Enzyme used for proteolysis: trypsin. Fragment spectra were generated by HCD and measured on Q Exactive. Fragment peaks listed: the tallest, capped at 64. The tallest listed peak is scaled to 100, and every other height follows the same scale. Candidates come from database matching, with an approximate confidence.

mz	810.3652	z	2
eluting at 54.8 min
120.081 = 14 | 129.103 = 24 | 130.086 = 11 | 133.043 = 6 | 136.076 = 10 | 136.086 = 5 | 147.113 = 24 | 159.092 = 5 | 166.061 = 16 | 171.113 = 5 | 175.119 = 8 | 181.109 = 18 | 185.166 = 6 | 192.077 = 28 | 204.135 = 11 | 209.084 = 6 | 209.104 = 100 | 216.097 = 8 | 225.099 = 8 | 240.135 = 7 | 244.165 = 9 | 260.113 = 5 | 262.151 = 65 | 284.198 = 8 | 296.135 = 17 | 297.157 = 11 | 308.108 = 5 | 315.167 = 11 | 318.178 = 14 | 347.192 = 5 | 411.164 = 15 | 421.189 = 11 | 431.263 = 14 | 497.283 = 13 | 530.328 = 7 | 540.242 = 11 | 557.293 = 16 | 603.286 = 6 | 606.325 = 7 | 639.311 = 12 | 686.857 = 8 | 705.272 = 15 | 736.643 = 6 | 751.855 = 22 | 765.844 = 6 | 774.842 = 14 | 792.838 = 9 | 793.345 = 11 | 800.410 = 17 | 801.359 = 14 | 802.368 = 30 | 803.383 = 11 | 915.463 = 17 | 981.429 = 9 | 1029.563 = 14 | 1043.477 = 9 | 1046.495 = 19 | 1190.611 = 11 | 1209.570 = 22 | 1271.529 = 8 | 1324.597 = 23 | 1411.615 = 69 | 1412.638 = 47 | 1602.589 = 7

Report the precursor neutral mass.
Neutral mass: 1618.716 Da; formula: (m/z − 1.00728) × 2.

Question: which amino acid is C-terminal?
Arginine, i.e. R.

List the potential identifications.
AHSDYMLYVYDSR 99%

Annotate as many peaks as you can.
* 136.076 = Y immonium
* 175.119 = y1
* 181.109 = a2
* 209.104 = b2
* 225.099 = int. HS
* 262.151 = y2
* 296.135 = b3
* 411.164 = b4
* 540.242 = y4
* 639.311 = y5
* 705.272 = b6
* 765.844 = y12-H2O++
* 774.842 = y12++
* 801.359 = p-H2O++
* 802.368 = y6
* 915.463 = y7
* 981.429 = b8
* 1046.495 = y8
* 1209.570 = y9
* 1324.597 = y10
* 1411.615 = y11

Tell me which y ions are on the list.
y1, y2, y4, y5, y6, y7, y8, y9, y10, y11 and y12.

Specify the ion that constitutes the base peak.
The annotation at m/z 209.104 is b2, which stands for the first 2 residues (AH), charge 1+.